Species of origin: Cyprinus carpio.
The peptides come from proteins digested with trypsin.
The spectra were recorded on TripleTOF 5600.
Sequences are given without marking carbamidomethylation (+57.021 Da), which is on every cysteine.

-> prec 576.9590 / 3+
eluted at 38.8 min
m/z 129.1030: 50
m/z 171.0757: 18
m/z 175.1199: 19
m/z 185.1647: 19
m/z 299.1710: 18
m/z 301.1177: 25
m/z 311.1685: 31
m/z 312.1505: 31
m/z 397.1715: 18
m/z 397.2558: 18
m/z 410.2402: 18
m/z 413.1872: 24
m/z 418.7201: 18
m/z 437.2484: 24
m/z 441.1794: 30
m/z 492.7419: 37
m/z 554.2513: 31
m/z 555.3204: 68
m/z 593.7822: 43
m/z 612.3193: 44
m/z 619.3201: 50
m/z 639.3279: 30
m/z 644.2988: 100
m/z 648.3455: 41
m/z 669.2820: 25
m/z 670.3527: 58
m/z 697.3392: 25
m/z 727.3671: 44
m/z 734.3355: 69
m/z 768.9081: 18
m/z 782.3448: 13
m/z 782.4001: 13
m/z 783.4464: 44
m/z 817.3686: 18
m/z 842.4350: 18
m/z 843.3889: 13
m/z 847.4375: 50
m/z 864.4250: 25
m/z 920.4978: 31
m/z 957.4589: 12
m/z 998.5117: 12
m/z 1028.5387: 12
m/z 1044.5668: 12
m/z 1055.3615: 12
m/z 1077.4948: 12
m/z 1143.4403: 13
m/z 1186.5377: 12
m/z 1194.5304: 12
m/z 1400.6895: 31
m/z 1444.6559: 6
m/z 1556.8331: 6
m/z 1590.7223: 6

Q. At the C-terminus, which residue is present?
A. Arginine, written R.

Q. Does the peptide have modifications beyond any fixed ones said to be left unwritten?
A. Yes. Reportable: oxidation on M13.

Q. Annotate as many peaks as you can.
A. y1+ at 175.12 | y5+ at 619.32 | y6+ at 734.34 | y7+ at 847.44 | y8++ at 492.74 | y10+ at 1186.54 | y10++ at 593.78 | y11++ at 644.30 | y12+ at 1400.69 | y5-CH4SO+ at 555.32 | y6-CH4SO+ at 670.35 | b3-H2O+ at 311.17 | b3-NH3+ at 312.15 | b7-H2O+ at 727.37 | b8-H2O+ at 864.43

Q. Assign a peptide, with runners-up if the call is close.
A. {"QSLLTSDHLDTPM[Oxidation]VR": "99%"}

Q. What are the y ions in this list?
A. y1, y5, y6, y7, y8, y10, y11 and y12.